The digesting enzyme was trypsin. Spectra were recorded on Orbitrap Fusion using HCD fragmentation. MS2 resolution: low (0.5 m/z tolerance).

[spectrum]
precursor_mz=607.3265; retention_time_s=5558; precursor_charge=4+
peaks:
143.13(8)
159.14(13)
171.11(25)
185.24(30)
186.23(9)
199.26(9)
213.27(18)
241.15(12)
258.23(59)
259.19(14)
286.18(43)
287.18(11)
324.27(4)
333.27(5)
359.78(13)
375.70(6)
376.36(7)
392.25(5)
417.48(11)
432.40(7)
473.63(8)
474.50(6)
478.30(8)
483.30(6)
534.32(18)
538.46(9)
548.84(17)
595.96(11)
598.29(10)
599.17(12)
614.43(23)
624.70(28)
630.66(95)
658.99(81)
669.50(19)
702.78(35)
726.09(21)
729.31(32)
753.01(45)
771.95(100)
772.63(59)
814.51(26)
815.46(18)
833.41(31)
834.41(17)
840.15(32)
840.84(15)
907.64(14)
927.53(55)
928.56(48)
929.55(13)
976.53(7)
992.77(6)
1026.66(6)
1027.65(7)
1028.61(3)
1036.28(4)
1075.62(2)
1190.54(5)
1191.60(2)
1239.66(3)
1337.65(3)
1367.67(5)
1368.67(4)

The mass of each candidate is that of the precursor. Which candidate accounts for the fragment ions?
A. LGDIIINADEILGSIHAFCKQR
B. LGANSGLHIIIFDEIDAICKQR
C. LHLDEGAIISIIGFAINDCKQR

Option B. The number of matched b and y ions is 8 for A, 23 for B and 5 for C.

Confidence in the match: 99%
Peak identities: 771.95 is y21^3, 753.01 is y20^3, 286.18 is y2-17, 729.31 is y19^3, 833.41 is y7, 171.11 is b2, 726.09 is y12^2, 669.50 is y11^2, 534.32 is y4, 834.41 is y7 iso1, 907.64 is y15^2, 359.78 is y6^2, 595.96 is y10^2, 417.48 is y7^2, 538.46 is y9^2, 473.63 is y8^2, 143.13 is a2, 432.40 is b9^2, 976.53 is b10, 375.70 is b8^2, 483.30 is b6-17, 992.77 is y17^2, 1190.54 is y10, 324.27 is y5^2, 1036.28 is y18^2, 1337.65 is y11, 1191.60 is y10 iso1, 1075.62 is y9